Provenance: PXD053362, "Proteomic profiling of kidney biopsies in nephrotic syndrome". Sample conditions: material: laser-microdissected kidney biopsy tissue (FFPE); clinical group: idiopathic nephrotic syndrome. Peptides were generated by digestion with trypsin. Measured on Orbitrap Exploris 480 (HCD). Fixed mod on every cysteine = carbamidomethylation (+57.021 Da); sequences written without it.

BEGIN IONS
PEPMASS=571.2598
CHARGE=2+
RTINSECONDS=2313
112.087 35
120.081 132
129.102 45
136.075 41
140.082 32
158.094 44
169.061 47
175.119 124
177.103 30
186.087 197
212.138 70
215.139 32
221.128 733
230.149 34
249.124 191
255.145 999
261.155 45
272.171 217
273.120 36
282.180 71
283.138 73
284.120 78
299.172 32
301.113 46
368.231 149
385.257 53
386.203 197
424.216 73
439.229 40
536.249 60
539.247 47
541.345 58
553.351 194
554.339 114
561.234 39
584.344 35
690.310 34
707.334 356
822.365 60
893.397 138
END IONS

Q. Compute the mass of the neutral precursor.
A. The neutral mass is 1140.505 Da, from (m/z − 1.00728) × 2.

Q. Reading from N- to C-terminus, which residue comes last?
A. Lysine (K)

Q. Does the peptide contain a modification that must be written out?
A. No, nothing to report.

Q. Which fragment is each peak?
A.
120.081  Imm-F
129.102  y1-H2O
136.075  Imm-Y
221.128  a2
249.124  b2
261.155  y2
424.216  y3
539.247  y4
690.310  y6-NH3
707.334  y6
822.365  y7
893.397  y8

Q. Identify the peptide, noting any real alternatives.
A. {"TFADPADYNK": "confident, 99%"}

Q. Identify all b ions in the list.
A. b2.

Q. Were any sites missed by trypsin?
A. Zero missed sites.

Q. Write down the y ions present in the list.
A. y2, y3, y4, y6, y7 and y8.

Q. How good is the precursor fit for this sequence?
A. The error is -3.2 ppm relative to the theoretical m/z of 571.2617.